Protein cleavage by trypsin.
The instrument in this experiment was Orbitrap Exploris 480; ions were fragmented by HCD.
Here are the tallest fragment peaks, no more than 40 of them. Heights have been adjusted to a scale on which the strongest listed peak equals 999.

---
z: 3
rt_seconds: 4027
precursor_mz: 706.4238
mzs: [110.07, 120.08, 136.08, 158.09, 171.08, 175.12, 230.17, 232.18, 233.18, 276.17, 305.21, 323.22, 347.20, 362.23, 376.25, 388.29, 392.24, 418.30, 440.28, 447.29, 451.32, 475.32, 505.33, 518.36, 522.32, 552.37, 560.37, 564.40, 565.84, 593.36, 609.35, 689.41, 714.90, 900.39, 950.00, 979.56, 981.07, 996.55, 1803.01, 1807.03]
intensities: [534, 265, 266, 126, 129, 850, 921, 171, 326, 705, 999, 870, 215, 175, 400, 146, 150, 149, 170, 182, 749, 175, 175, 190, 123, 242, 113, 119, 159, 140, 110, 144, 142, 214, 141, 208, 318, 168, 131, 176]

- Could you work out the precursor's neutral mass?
  2116.250 Da = 3 × (m/z − 1.00728).

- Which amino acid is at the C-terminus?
  Lysine (K)

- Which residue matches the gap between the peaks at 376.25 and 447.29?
  Taking the difference yields 71.04, in agreement with alanine (A), residue mass 71.04.

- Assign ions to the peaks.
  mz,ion
451.32,y(1) +K[TMTpro]
552.37,y(2) +T
996.55,y(6)
376.25,b(1) +[TMTpro]-A
447.29,b(2) +A
560.37,b(3) +L
689.41,b(4) +E
305.21,whole tag

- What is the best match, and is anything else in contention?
  [TMTpro]-AALEK[TMTpro]SLEDTK[TMTpro] (prob. 99%)

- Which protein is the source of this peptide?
  Keratin, type I cytoskeletal 9 (KRT9, P35527), residues 392 to 402.

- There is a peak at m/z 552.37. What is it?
  Peak at m/z 552.37, assigned y(2): the last 2 residues (TK), charge 1+.

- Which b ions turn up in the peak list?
  b1, b2, b3 and b4.

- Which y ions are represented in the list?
  y1, y2 and y6.